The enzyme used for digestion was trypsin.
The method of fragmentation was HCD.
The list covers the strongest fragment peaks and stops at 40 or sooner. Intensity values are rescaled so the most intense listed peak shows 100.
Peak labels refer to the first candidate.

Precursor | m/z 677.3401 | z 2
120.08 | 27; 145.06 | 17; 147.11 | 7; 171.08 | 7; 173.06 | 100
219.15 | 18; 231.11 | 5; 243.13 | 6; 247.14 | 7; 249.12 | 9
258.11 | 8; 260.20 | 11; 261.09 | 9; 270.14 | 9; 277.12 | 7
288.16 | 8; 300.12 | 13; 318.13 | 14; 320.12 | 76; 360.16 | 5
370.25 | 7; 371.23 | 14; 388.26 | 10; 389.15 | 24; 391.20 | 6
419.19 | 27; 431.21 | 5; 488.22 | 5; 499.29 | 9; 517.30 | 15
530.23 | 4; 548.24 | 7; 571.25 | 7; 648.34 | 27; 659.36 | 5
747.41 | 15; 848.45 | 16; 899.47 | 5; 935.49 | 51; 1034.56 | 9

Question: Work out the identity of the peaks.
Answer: 120.08: F immonium, 145.06: a1, 147.11: y1, 173.06: b1, 219.15: internal FV-CO, 231.11: internal VM, 247.14: internal FV, 258.11: internal EQ, 260.20: y2, 261.09: internal ME, 270.14: internal VST-H2O, 288.16: internal VST, 320.12: b2, 360.16: internal VME, 370.25: y3-H2O, 371.23: y3-NH3, 388.26: y3, 389.15: internal MEQ, 391.20: a3, 419.19: b3, 488.22: b4-H2O, 499.29: y4-H2O, 517.30: y4, 648.34: y5, 747.41: y6, 848.45: y7, 935.49: y8, 1034.56: y9

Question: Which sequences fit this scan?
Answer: [Carbamyl]-EFVSTVMEQLK
Confidence: 99%
Could also be: -

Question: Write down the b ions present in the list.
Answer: b1, b2 and b3.